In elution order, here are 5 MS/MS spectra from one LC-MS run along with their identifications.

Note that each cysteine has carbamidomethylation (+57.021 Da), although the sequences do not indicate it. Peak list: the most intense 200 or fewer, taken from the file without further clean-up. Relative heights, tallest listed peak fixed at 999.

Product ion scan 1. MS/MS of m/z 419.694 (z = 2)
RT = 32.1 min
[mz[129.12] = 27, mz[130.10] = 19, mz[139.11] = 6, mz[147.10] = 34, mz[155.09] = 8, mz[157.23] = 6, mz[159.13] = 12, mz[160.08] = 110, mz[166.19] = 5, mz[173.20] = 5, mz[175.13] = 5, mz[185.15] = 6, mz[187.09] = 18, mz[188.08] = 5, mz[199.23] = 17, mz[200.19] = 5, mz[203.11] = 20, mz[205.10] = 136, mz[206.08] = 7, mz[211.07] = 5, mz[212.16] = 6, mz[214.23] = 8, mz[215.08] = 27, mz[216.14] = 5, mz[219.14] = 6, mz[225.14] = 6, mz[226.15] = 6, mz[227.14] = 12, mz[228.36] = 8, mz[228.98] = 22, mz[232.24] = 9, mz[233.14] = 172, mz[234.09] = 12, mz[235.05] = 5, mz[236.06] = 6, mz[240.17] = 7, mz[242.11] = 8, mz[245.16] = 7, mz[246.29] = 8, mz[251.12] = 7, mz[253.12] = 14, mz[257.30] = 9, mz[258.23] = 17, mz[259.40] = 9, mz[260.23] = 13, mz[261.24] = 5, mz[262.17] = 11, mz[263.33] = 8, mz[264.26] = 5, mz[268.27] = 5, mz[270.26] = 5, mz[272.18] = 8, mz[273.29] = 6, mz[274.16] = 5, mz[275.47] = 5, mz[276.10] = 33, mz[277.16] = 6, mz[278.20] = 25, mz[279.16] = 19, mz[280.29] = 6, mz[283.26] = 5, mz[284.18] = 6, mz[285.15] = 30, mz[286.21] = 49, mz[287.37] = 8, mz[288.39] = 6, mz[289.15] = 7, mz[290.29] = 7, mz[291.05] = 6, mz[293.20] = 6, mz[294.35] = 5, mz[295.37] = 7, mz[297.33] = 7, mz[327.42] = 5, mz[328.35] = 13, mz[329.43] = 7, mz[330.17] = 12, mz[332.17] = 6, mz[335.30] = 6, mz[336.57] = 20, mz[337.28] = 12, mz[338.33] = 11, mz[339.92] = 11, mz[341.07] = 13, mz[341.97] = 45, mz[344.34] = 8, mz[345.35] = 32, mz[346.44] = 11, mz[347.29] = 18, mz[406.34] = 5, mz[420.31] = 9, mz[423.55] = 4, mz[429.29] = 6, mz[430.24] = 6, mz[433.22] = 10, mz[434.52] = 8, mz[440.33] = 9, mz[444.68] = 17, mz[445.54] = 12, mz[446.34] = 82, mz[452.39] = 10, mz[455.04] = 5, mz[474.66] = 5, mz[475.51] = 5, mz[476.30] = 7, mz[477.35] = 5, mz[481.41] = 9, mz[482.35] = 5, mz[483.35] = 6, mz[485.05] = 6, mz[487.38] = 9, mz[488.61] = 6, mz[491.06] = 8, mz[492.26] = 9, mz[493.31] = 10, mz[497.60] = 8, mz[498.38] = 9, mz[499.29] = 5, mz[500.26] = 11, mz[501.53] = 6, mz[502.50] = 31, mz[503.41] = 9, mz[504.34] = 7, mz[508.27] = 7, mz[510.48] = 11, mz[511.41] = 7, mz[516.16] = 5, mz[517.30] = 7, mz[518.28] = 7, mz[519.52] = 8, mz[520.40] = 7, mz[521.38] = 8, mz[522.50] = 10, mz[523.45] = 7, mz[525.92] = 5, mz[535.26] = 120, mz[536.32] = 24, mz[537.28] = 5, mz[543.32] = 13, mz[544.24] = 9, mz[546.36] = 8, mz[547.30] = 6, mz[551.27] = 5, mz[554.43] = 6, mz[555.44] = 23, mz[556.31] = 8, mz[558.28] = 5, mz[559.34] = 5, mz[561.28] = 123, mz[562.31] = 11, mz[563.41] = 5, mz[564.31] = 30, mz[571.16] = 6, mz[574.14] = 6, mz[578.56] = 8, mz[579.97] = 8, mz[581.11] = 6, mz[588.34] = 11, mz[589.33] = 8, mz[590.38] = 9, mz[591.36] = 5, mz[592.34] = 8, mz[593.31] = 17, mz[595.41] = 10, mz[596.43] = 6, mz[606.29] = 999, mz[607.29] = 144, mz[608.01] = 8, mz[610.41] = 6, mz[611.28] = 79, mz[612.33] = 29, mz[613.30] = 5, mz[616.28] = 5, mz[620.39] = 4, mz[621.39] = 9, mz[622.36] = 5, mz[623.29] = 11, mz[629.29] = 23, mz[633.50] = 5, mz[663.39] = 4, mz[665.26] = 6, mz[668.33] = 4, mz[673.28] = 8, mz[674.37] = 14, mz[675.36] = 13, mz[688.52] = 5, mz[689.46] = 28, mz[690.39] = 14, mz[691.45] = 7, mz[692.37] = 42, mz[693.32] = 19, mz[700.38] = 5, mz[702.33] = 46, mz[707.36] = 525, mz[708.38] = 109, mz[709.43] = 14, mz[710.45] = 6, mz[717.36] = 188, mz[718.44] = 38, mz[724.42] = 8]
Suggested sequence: MTAEQMK
Confidence in the match: very strong
Runners-up: none
Bond coverage: 5 of 6 | Protein: BolA family transcriptional regulator (B9G79_04820, A0A1Z3N644)
Assignments: 129.12 -> y1-H2O, 147.10 -> y1, 205.10 -> a2, 215.08 -> b2-H2O, 233.14 -> b2, 276.10 -> a3, 278.20 -> y2, 286.21 -> b3-H2O, 535.26 -> y4, 536.32 -> y4 13C, 561.28 -> b5, 562.31 -> b5 13C, 606.29 -> y5, 607.29 -> y5 13C, 692.37 -> b6, 693.32 -> b6 13C, 707.36 -> y6, 708.38 -> y6 13C

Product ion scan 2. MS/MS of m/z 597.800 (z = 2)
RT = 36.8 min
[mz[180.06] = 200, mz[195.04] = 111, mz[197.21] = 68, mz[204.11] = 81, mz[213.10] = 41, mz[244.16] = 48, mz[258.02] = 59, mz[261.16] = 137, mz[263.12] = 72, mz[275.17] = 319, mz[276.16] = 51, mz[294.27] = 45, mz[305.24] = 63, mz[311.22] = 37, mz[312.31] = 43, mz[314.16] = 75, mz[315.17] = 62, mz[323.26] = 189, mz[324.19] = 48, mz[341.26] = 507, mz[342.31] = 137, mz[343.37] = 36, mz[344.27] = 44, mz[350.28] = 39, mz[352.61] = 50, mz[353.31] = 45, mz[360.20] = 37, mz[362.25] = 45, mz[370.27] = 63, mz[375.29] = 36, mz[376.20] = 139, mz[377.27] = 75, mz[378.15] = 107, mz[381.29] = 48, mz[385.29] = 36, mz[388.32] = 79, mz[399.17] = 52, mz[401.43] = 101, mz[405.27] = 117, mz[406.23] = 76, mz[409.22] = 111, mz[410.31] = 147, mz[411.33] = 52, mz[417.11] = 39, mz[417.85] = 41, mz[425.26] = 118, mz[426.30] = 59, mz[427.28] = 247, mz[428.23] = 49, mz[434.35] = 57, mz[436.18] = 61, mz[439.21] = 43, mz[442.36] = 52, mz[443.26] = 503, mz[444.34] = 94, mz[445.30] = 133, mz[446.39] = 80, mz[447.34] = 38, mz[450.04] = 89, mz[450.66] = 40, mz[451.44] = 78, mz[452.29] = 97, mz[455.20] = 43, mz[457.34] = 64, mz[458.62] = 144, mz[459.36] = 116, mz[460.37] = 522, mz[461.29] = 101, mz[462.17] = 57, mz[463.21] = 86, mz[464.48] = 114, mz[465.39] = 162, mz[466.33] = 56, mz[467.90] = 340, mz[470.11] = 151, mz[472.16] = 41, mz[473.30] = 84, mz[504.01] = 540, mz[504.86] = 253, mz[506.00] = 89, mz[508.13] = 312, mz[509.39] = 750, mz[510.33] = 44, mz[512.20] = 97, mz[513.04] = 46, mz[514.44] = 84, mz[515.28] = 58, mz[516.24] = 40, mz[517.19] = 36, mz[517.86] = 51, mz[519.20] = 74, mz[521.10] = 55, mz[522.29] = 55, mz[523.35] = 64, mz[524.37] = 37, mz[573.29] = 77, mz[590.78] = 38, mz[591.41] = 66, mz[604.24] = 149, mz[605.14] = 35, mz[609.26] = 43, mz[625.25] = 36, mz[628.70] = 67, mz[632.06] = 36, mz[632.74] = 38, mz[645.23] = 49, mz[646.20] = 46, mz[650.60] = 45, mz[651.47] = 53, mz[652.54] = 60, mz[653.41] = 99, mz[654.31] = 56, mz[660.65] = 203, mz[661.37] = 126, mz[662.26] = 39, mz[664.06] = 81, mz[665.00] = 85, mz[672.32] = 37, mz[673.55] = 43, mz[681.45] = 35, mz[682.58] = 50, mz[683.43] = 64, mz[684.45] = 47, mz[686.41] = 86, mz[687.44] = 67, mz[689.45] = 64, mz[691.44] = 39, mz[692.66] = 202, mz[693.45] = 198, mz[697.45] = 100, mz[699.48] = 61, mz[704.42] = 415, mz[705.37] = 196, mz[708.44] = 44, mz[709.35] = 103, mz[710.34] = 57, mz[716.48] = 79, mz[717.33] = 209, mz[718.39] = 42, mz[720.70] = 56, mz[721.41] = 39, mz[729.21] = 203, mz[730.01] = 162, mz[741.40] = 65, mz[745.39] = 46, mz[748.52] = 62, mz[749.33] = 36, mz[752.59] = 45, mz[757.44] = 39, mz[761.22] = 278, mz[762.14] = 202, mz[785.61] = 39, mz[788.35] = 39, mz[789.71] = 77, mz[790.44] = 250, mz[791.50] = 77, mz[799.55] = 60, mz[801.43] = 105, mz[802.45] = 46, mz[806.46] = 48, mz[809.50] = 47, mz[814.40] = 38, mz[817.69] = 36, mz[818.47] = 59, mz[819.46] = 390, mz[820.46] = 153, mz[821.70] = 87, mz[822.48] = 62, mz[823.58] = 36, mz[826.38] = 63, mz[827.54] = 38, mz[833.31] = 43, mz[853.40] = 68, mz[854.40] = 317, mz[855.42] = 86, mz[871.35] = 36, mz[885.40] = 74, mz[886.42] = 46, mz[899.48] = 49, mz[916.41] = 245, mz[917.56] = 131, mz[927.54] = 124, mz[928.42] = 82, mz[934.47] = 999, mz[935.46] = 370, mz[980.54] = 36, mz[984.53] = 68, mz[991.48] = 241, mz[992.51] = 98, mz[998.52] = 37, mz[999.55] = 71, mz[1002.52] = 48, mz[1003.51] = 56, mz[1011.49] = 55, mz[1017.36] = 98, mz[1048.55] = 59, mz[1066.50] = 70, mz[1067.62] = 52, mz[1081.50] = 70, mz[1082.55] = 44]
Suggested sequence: IM[Oxidation]DDLIHHGK
Confidence in the match: very strong
Runners-up: none
Bond coverage: 9 of 9
Assignments: 204.11 -> y2, 261.16 -> b2, 341.26 -> y3, 376.20 -> b3, 410.31 -> y7++, 463.21 -> a4, 467.90 -> y8++, 604.24 -> b5, 605.14 -> b5 13C, 704.42 -> y6, 705.37 -> y6 13C, 717.33 -> b6, 718.39 -> b6 13C, 801.43 -> y7-H2O, 819.46 -> y7, 820.46 -> y7 13C, 854.40 -> b7, 855.42 -> b7 13C, 934.47 -> y8, 935.46 -> y8 13C, 991.48 -> b8, 992.51 -> b8 13C, 1048.55 -> b9, 1081.50 -> y9, 1082.55 -> y9 13C

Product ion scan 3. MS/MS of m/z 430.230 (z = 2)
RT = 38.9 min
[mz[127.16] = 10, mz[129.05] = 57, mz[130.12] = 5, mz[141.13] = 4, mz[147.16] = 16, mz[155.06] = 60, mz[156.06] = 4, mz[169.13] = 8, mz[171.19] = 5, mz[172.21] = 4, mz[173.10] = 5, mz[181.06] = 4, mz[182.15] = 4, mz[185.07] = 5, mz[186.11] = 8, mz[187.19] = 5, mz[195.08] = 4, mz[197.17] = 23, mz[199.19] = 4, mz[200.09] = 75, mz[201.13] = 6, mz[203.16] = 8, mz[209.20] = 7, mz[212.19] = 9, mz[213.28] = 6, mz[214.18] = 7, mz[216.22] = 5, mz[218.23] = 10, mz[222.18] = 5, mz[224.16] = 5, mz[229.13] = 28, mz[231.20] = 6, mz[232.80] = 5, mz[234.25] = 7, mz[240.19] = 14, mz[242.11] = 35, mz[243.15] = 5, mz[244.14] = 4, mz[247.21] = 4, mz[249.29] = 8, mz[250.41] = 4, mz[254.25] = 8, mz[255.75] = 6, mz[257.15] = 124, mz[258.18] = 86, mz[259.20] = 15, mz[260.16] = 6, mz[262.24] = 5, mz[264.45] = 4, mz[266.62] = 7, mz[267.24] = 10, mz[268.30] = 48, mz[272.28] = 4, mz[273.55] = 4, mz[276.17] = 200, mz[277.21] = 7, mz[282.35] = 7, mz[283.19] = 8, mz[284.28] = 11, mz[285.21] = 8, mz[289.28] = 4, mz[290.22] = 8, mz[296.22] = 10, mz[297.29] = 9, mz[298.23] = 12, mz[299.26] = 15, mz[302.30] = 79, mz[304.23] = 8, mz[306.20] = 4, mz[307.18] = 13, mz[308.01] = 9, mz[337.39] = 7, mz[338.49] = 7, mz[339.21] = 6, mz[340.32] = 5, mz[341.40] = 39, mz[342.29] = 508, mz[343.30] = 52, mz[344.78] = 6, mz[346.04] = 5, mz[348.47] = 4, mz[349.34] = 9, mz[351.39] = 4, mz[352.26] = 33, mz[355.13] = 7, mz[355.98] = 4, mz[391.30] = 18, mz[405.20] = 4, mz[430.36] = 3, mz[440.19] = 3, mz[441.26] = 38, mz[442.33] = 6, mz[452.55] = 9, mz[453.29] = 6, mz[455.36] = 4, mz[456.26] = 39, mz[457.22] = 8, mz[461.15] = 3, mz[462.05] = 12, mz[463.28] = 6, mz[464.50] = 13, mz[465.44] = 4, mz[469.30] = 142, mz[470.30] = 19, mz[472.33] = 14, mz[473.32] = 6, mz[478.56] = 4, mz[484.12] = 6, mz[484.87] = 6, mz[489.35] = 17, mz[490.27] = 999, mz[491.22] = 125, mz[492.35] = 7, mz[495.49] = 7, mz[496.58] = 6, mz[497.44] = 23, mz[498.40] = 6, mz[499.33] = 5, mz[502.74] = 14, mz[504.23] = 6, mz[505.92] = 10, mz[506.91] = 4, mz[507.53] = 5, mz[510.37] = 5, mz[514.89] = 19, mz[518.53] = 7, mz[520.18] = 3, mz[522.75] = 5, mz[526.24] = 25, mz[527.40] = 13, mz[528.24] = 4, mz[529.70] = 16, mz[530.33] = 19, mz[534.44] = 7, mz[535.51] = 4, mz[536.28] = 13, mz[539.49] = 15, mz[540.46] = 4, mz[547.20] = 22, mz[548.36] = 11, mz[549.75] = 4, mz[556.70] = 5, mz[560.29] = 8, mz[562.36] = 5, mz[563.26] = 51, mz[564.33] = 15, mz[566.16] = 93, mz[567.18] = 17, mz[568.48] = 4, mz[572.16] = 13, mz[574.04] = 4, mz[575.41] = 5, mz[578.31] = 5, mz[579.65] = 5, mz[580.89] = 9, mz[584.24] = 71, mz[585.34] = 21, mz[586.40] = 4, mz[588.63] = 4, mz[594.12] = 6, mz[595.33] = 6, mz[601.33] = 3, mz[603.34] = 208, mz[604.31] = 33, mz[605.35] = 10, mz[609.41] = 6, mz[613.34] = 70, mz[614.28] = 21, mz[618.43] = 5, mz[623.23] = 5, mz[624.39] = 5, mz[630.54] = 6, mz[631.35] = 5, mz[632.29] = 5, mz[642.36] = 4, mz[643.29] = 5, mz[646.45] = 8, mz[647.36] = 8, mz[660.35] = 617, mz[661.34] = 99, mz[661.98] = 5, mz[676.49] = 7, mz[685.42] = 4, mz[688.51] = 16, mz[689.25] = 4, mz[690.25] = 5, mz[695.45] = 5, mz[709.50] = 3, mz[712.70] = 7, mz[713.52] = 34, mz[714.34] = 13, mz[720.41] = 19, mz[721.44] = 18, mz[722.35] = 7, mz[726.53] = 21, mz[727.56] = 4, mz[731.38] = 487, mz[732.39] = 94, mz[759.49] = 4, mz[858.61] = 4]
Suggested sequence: GAAGIVDEK
Confidence in the match: very strong
Runners-up: none
Bond coverage: 6 of 8 | Protein: D-arabinose 5-phosphate isomerase (B9G79_14465, A0A1Z3NB16)
Assignments: 200.09 -> b3, 229.13 -> a4, 257.15 -> b4, 276.17 -> y2, 302.30 -> y5++, 352.26 -> b5-H2O, 441.26 -> a6, 469.30 -> b6, 470.30 -> b6 13C, 490.27 -> y4, 491.22 -> y4 13C, 566.16 -> b7-H2O, 567.18 -> b7-H2O 13C, 584.24 -> b7, 603.34 -> y5, 604.31 -> y5 13C, 660.35 -> y6, 661.34 -> y6 13C, 731.38 -> y7, 732.39 -> y7 13C

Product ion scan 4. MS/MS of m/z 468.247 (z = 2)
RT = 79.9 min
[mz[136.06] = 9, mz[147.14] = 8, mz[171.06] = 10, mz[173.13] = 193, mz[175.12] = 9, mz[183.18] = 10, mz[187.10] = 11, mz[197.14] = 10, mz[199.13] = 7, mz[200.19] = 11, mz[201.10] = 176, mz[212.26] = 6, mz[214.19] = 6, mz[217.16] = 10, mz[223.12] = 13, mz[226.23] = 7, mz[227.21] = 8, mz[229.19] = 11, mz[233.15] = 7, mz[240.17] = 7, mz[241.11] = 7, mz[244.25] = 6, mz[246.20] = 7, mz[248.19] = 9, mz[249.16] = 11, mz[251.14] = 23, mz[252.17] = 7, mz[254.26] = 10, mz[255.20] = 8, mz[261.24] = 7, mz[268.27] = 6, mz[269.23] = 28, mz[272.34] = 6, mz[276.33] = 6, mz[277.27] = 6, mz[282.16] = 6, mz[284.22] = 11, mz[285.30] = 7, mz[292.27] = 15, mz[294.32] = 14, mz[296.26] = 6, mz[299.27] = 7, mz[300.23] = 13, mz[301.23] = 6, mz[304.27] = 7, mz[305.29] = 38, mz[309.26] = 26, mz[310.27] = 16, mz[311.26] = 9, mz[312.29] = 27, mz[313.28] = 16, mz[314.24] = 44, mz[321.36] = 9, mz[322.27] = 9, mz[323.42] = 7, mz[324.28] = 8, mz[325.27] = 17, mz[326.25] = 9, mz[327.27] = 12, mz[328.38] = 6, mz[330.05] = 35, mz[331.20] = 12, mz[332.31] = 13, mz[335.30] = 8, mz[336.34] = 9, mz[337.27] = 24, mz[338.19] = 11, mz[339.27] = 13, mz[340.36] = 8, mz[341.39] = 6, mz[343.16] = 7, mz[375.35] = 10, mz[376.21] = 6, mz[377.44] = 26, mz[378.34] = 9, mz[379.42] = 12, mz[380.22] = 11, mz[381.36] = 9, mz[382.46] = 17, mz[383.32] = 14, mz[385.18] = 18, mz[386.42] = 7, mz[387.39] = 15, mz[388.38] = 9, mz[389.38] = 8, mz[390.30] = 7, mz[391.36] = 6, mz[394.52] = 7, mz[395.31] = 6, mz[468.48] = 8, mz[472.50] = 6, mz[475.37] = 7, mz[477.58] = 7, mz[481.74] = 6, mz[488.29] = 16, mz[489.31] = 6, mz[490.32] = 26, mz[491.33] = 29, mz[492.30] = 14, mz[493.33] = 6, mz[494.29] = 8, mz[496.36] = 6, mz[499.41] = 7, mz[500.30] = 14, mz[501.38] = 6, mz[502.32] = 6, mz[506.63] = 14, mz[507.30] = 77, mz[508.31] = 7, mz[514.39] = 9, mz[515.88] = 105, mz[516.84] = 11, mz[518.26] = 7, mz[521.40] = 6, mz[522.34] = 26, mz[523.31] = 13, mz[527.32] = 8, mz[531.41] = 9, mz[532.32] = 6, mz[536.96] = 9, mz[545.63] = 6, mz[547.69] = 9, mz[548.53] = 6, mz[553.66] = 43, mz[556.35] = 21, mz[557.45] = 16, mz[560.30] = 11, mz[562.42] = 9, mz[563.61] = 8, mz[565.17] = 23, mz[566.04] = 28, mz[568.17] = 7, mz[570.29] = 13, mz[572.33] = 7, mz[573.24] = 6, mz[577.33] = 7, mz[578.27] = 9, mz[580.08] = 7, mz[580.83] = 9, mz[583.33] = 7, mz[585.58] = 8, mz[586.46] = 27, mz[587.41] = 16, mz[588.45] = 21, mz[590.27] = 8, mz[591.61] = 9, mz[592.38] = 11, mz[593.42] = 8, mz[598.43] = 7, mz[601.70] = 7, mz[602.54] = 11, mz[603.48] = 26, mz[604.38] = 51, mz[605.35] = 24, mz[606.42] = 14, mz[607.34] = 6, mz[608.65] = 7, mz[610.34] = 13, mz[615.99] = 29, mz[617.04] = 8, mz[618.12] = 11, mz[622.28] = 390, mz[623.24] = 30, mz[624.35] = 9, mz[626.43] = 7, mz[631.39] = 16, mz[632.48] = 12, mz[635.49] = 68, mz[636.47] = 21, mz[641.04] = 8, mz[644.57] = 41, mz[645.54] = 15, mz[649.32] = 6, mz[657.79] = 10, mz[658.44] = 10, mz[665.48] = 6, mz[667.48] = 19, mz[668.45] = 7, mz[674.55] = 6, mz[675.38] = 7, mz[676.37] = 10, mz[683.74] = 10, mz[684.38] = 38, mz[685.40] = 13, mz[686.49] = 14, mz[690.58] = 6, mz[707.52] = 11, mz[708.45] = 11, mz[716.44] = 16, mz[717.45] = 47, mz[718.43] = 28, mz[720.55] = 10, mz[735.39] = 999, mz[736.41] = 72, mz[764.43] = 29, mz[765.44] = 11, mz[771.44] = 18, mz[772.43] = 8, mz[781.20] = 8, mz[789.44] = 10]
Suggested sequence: SLIDAMGTK
Confidence in the match: very strong
Runners-up: none
Bond coverage: 4 of 8 | Protein: Serine protease/subtilase (B9G79_12375, A0A1Z3NA47)
Assignments: 173.13 -> a2, 201.10 -> b2, 305.29 -> y3, 314.24 -> b3, 490.32 -> y5-NH3, 507.30 -> y5, 508.31 -> y5 13C, 604.38 -> y6-H2O, 622.28 -> y6, 623.24 -> y6 13C, 717.45 -> y7-H2O, 735.39 -> y7, 736.41 -> y7 13C

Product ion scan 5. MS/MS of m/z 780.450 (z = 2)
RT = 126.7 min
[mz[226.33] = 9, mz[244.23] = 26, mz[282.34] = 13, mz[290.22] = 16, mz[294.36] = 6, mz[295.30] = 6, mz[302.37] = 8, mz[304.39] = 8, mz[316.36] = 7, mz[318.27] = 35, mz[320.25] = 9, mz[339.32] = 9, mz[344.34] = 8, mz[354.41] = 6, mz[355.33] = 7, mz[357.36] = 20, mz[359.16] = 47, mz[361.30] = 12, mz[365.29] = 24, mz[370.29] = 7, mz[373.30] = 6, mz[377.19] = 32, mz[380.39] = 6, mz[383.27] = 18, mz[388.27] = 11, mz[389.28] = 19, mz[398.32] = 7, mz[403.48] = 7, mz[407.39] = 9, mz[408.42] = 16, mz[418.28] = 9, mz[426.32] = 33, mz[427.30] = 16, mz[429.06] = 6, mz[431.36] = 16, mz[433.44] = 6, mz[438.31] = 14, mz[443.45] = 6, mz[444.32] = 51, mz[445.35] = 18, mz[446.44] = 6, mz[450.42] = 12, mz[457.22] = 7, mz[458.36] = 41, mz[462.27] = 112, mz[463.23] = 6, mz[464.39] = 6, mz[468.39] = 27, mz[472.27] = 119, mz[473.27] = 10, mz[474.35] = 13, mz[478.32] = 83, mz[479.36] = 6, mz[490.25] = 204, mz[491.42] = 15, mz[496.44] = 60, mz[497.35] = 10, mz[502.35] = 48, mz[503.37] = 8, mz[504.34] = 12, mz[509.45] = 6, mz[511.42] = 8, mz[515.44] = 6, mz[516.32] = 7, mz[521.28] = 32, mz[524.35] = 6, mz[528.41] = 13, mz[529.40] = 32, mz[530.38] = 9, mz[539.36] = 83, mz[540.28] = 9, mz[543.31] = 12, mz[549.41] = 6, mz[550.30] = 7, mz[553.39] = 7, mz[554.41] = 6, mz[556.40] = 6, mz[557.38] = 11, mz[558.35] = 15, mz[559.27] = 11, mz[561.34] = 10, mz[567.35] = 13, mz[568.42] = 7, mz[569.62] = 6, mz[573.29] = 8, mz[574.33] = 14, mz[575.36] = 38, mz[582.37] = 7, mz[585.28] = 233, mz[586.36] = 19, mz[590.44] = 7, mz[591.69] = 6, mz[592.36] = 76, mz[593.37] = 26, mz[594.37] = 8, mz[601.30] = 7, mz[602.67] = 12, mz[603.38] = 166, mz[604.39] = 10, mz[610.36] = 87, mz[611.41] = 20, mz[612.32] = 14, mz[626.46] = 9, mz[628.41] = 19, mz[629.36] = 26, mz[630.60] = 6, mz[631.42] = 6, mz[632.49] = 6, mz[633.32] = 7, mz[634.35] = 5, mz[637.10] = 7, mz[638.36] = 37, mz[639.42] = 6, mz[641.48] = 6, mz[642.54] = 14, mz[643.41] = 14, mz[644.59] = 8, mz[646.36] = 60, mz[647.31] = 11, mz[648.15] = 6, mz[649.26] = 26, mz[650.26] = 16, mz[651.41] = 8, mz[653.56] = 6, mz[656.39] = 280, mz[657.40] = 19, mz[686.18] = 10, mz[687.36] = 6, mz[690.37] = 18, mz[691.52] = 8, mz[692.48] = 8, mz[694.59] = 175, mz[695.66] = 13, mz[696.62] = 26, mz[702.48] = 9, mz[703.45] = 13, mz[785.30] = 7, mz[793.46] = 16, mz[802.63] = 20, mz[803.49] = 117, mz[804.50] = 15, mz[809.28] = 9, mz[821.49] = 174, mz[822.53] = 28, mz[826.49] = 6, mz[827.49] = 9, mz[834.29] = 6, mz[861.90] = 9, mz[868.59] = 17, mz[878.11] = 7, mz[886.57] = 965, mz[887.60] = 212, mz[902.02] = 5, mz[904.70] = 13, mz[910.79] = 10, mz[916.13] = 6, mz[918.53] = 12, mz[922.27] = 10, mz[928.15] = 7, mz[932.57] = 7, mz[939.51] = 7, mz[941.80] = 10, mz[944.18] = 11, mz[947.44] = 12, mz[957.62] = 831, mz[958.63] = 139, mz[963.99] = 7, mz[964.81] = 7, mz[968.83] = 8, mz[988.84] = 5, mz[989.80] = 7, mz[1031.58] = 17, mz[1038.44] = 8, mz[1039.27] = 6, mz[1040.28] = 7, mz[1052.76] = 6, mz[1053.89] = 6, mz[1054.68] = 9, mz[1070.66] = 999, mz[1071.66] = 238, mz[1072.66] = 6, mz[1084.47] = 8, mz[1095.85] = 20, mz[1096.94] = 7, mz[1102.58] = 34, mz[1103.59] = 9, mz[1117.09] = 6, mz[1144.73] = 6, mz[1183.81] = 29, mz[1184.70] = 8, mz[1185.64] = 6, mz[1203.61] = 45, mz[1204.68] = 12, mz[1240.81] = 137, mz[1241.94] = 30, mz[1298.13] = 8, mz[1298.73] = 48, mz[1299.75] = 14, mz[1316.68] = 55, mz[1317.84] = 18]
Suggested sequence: TAM[Oxidation]GILAFPLATLPK
Confidence in the match: very strong
Runners-up: none
Bond coverage: 11 of 14 | Protein: Selenide, water dikinase (selD, Q6MK42)
Assignments: 244.23 -> y2, 357.36 -> y3, 359.16 -> b4-H2O, 377.19 -> b4, 458.36 -> y4, 462.27 -> a5, 472.27 -> b5-H2O, 473.27 -> b5-H2O 13C, 490.25 -> b5, 491.42 -> b5 13C, 529.40 -> y5, 530.38 -> y5 13C, 575.36 -> a6, 585.28 -> b6-H2O, 586.36 -> b6-H2O 13C, 592.36 -> y11++, 603.38 -> b6, 604.39 -> b6 13C, 646.36 -> a7, 656.39 -> b7-H2O, 657.40 -> b7-H2O 13C, 694.59 -> y13++, 803.49 -> b8-H2O, 804.50 -> b8-H2O 13C, 821.49 -> b8, 822.53 -> b8 13C, 886.57 -> y8, 887.60 -> y8 13C, 957.62 -> y9, 958.63 -> y9 13C, 1070.66 -> y10, 1071.66 -> y10 13C, 1102.58 -> b11, 1103.59 -> b11 13C, 1183.81 -> y11, 1184.70 -> y11 13C, 1203.61 -> b12, 1204.68 -> b12 13C, 1240.81 -> y12, 1241.94 -> y12 13C, 1298.73 -> b13-H2O, 1299.75 -> b13-H2O 13C, 1316.68 -> b13, 1317.84 -> b13 13C

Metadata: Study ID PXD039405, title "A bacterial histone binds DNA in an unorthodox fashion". Sample conditions: organism: Bdellovibrio bacteriovorus; material: cells; extract: sucrose gradient top fraction (soluble cytosolic proteins); method: LTQ Orbitrap Velos, CID, 120 min stepped gradient. The proteins had been digested by trypsin. Precursors were fragmented using CID. Fragment masses are of low resolution, good to about 0.5 m/z.